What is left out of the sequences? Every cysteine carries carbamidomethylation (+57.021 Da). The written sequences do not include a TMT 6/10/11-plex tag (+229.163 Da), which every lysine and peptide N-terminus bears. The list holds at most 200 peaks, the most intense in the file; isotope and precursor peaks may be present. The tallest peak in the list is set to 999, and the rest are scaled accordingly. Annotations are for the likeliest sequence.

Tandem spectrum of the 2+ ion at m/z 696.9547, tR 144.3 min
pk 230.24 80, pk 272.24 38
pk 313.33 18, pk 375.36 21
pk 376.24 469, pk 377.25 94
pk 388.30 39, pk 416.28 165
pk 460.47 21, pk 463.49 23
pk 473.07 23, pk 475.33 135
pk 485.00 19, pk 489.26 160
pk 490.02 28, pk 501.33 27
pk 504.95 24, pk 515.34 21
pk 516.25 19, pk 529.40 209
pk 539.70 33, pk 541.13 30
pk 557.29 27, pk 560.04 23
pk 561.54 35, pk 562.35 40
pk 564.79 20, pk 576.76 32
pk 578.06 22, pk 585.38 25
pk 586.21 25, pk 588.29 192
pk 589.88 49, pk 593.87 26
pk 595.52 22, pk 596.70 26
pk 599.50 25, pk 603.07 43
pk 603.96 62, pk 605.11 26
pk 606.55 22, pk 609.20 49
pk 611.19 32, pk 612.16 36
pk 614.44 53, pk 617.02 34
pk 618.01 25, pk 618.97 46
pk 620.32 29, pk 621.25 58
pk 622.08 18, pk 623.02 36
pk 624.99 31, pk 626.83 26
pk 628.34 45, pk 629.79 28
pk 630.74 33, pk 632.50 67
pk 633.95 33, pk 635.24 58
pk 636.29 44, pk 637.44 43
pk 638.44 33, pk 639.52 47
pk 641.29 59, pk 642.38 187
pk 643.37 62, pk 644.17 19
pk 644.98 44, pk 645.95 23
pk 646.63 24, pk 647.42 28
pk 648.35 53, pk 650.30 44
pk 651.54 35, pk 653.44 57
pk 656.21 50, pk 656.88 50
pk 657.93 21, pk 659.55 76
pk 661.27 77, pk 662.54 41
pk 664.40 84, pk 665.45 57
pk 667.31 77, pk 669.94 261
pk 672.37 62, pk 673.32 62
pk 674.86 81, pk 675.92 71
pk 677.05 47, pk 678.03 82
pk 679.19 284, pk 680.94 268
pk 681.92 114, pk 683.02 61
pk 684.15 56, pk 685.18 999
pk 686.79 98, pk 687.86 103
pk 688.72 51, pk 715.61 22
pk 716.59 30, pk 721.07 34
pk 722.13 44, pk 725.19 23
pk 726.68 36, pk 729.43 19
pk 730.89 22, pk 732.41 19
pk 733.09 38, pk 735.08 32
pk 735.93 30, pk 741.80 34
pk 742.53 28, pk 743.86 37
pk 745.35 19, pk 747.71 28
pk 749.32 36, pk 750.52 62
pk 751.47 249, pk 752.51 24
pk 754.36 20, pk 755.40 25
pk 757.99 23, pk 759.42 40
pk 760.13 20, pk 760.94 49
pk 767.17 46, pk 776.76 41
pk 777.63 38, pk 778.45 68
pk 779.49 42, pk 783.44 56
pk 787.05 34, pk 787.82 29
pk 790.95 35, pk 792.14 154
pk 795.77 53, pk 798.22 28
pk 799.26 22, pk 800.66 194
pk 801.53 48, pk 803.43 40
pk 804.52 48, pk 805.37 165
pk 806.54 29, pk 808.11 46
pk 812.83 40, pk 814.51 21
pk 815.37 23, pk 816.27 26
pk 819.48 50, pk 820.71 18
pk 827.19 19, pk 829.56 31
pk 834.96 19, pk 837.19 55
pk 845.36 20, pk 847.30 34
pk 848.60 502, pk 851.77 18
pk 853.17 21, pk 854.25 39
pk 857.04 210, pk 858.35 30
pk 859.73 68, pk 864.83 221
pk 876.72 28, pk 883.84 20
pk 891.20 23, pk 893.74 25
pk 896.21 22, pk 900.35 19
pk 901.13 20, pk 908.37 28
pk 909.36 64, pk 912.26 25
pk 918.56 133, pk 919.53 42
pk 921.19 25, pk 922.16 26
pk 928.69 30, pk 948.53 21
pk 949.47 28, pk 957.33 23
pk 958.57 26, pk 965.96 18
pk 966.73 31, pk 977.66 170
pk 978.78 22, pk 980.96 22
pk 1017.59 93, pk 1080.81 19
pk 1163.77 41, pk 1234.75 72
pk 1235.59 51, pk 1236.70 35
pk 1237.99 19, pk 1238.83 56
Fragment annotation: {"376.24": "y1 +K", "475.33": "y2 +V", "588.29": "y3 +L", "751.47": "y4 +Y", "977.66": "y6 +LL", "489.26": "y6(2+)", "416.28": "b1 +W", "529.40": "b2 +L", "642.38": "b3 +L", "805.37": "b4 +Y", "918.56": "b5 +L", "1017.59": "b6 +V", "501.33": "a2", "614.44": "a3", "687.86": "p-H2O(2+)", "377.25": "y1 13C", "643.37": "b3 13C", "752.51": "y4 13C", "806.54": "b4 13C", "919.53": "b5 13C", "978.78": "y6 13C"}
Leading candidate: WLLYLVK (confidence 99%)
Mods: only the fixed ones
Theoretical neutral mass: 1391.8946 Da
Explained intensity: 23%
Backbone bonds with an ion: 6 of 6

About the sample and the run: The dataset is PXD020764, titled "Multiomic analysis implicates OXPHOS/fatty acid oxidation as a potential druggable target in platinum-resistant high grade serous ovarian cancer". Sample source (organism): Homo sapiens. Paired high grade serous ovarian cancer cell lines taken from three patients before and after acquiring platinum resistance were treated with carboplatin (8 and 24 hours) or vehicle, in biological triplicate, and profiled by multiomics to find pathways linked to resistance. These runs are the acetylome of the cell lines, multiplexed as six TMT-10plex groups, each with a pooled bridge channel. Experimental condition: material: cells; health: high grade serous ovarian cancer; extract: acetyl-lysine peptide enrichment (acetylome); multiplexed conditions: cell line pairs (platinum-sensitive and resistant), carboplatin 8 h, 24 h or vehicle, plus bridge channel. Peptides were produced with trypsin as the protease. Measured on Orbitrap Fusion (CID). Fragment tolerance: 0.5 m/z.